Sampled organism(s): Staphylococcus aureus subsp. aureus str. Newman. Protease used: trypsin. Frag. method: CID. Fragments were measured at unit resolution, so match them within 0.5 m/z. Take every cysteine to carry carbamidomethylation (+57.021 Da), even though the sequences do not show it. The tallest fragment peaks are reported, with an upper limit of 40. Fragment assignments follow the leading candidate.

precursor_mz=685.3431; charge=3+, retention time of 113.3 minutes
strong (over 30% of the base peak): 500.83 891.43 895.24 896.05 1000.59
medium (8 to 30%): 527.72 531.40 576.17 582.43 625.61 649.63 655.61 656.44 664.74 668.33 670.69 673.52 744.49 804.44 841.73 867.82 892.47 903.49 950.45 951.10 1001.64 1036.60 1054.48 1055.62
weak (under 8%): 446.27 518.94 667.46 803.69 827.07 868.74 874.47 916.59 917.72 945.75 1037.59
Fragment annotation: 531.40 -> y5; 804.44 -> y7; 903.49 -> y8; 1000.59 -> y9; 500.83 -> y9²⁺; 582.43 -> y10²⁺; 827.07 -> y14²⁺; 744.49 -> b7; 891.43 -> b8; 446.27 -> b8²⁺; 1054.48 -> b9; 527.72 -> b9²⁺; 576.17 -> b10²⁺; 841.73 -> b15²⁺; 950.45 -> b17²⁺; 874.47 -> b8-NH3; 518.94 -> b9-H2O²⁺; 673.52 -> b12-H2O²⁺; 892.47 -> b8 iso1; 1001.64 -> y9 iso1; 1055.62 -> b9 iso1
Best match: QATTNVEFYPVLCGTAFK(+8) 90%
Modified residues: a heavy SILAC label on K18
Chemical formula: C87[13C]6H140N20[15N]2O28S
Calculated mass: 2053.0070 Da
Precursor error: +0.2 ppm
Matched intensity: 58%
Cleavages seen: 9 of 17
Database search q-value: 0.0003
From protein: Elongation factor G (fusA, A6QEJ9)
Position in protein: 246-263
Taxon: Staphylococcus aureus
Measured neutral mass: 2053.007 Da
Order not shown by the fragments: Q1-T4, N5-E7, L12-C13, G14-T15, A16-F17